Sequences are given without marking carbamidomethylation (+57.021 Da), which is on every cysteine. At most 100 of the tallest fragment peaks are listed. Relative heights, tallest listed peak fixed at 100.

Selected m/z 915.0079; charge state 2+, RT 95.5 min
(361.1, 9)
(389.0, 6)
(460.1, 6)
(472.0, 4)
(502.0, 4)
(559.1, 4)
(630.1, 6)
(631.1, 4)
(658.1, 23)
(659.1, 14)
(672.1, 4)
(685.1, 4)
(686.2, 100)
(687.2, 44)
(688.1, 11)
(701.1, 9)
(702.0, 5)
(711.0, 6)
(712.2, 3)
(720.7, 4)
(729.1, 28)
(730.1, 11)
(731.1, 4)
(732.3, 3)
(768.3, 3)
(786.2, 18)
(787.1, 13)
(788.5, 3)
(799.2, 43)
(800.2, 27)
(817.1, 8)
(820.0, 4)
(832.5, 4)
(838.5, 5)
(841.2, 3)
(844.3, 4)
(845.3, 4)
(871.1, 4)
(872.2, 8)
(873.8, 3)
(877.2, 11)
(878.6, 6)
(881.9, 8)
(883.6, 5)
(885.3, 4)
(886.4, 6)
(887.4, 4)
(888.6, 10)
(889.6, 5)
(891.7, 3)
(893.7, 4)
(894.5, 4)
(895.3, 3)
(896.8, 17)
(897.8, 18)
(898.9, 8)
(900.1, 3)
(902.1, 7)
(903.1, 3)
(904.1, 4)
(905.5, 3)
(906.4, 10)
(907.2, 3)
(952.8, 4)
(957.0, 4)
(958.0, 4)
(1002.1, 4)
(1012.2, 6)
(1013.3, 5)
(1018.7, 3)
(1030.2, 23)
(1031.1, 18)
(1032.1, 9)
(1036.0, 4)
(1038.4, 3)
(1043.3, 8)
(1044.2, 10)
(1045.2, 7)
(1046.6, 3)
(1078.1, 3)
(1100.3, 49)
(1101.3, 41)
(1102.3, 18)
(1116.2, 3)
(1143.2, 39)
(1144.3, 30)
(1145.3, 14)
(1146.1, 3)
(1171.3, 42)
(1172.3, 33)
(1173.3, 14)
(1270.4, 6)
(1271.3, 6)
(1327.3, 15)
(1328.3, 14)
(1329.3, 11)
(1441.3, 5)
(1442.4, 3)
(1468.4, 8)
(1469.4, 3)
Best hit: WAMLGVAGMLLPEVLTK
How sure: 0.99
Other possibilities: -
Chemical formula: C85H141N19O21S2 | Calculated monoisotopic mass: 1827.9991 Da | Error: +1.2 ppm | Bonds covered: 10 of 16 | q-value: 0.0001 | Precursor neutral mass: 1828.001 Da | Residues whose order the peaks leave open: W1-M3, M9-L10, P12-E13, L15-K17
Identified fragments:
y_3	361.1
b_3	389.0
y_4	460.1
b_4	502.0
b_5	559.1
a_6	630.1
b_6	658.1
y_6	686.2
y_6 iso1	687.2
a_7	701.1
b_7-H2O	711.0
b_7-H2O iso1	712.2
b_7	729.1
b_7 iso1	730.1
b_8	786.2
y_7	799.2
y_7 iso1	800.2
b_10-H2O	1012.2
b_10-H2O iso1	1013.3
b_10	1030.2
b_10 iso1	1031.1
y_9	1043.3
y_10	1100.3
y_10 iso1	1101.3
b_11	1143.2
b_11 iso1	1144.3
y_11	1171.3
y_11 iso1	1172.3
y_12	1270.4
y_12 iso1	1271.3
y_13	1327.3
y_13 iso1	1328.3

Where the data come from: The digest was prepared with trypsin. Note that fragmentation was by CID. Low-resolution MS/MS; allow 0.5 m/z on fragment masses.